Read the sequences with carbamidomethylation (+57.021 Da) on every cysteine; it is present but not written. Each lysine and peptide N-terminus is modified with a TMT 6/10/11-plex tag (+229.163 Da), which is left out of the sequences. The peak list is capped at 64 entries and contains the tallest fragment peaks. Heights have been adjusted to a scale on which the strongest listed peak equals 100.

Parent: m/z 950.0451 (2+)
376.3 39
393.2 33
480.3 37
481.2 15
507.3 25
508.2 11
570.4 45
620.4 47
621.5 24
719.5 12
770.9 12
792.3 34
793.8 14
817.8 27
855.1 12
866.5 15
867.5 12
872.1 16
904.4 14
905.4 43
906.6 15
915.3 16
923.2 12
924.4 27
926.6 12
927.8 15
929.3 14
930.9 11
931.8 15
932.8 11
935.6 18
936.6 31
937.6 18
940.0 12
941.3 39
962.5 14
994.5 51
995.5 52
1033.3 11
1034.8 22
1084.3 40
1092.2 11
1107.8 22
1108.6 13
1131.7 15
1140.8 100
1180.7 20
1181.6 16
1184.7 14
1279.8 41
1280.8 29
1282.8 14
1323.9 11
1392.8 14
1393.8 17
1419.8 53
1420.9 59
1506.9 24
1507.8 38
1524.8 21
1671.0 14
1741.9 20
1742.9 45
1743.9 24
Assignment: YSPSQIGAFVLMK - 99%
Mods: only the fixed ones
Elemental formula: C83[13C]8H145N17[15N]2O22S
Intensity explained: 41%
Bonds covered: 10 of 12
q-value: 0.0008
Protein match: Stress-70 protein, mitochondrial (HSPA9, P38646)
Protein's organism: Homo sapiens
Precursor neutral mass: 1898.076 Da
Specificity: one end was not made by the enzyme
Order taken from the database: P3-Q5
Peak annotations: y1 376.3, b1 393.2, b2 480.3, b2 M+1 481.2, y2 507.3, y2 M+1 508.2, y3 620.4, y3 M+1 621.5, y4 719.5, b5 792.3, y5 866.5, b6 905.4, b6 M+1 906.6, precursor-H2O++ 941.3, b7 962.5, y7 994.5, b9 1180.7, b9 M+1 1181.6, b10 1279.8, b10 M+1 1280.8, b11 1392.8, y11 1419.8, y12 1506.9

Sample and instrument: Taxonomy: Homo sapiens. The protease here was trypsin. Mass spectrometer: Orbitrap Fusion. Fragmentation method: CID. MS2 resolution: low (0.5 m/z tolerance).